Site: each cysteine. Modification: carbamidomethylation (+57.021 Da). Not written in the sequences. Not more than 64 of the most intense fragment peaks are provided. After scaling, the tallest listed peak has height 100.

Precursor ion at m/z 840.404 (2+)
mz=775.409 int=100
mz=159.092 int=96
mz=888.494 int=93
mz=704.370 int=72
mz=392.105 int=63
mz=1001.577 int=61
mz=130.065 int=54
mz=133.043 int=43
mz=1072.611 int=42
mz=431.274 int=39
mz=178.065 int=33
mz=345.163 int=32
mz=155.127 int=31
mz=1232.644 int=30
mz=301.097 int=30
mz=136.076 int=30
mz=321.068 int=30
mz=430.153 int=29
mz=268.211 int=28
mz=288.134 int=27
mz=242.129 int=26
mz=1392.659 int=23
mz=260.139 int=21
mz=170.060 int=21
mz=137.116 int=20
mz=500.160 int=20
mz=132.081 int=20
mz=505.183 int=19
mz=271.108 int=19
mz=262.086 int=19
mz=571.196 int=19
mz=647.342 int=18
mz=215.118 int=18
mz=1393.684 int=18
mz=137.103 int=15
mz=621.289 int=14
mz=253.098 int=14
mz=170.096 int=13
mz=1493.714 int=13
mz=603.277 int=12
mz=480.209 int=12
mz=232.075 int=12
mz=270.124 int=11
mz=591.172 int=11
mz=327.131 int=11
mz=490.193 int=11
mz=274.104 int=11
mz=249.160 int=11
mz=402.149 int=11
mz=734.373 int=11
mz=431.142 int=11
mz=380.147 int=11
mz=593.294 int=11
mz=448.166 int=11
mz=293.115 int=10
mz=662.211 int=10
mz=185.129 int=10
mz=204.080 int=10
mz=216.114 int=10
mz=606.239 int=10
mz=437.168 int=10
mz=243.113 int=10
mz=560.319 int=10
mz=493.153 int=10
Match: WTCCALLAGSEYLK[+8.0142]
Confidence: very high
Calculated mass: 1678.7938 Da; Share of listed intensity explained: 65%; Bonds covered: 13 of 13; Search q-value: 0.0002; Protein: Eukaryotic translation initiation factor 3 subunit D (EIF3D, O15371); Observed mass: 1678.793 Da; Residues whose order the peaks leave open: none
Matched peaks: 775.409 = y7, 159.092 = immonium W, 888.494 = y8, 704.370 = y6, 392.105 = CCA internal, 1001.577 = y9, 133.043 = immonium C(cam), 1072.611 = y10, 431.274 = y3, 155.127 = y1, 1232.644 = y11, 136.076 = immonium Y, 321.068 = CC internal, 430.153 = b3-H2O, 268.211 = y2, 288.134 = b2, 260.139 = a2, 137.116 = y1-H2O, 262.086 = TC internal, 647.342 = y5, 1493.714 = y13, 232.075 = CA internal, 270.124 = b2-H2O, 274.104 = GSE internal, 380.147 = SEY internal, 448.166 = b3, 293.115 = EY internal, 185.129 = AL internal, 204.080 = CA-CO internal, 437.168 = GSEY internal, 560.319 = y4, 493.153 = TCCA internal

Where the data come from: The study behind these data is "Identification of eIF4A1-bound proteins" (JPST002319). Species of origin: Homo sapiens. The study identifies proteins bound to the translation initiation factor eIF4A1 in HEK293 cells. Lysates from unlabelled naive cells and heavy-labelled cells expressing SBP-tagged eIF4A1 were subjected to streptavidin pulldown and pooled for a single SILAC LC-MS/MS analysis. Sample details: strain: HEK293; material: cells; extract: streptavidin pulldown; silac mix: light naive cells vs heavy SBP-tagged eIF4A1-expressing cells. Digest: trypsin. Spectrometer: Q Exactive.